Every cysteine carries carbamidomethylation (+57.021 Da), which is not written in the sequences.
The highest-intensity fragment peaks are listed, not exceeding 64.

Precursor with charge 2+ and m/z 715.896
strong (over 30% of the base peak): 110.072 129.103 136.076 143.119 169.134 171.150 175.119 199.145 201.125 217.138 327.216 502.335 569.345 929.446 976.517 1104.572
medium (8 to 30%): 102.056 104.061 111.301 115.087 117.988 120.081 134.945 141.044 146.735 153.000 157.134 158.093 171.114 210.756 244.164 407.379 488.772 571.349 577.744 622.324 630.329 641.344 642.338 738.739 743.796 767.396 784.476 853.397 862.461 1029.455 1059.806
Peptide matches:
* LGRPENFDITIR - high, 90%
Mods: none; Cleavages seen: 4 of 11; Measured neutral mass: 1429.777 Da; Order not fixed by the main ion series: L1-G2, P4-D8, I9-I11
Peak annotations: b8 = 929.446, y1 = 175.119, y4 = 502.335, y9 = 1104.572, b3 = 327.216, a2 = 143.119, imm. F = 120.081, b2 = 171.114, y10-17^2 = 622.324, imm. E = 102.056, y1-17 = 158.093

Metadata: Species in the dataset: Anaerostipes caccae and Pseudoramibacter alactolyticus. Sample conditions: material: cells; time: mid-exponential phase. The protease here was trypsin. Tandem mass spectra were obtained on Q Exactive by means of HCD fragmentation.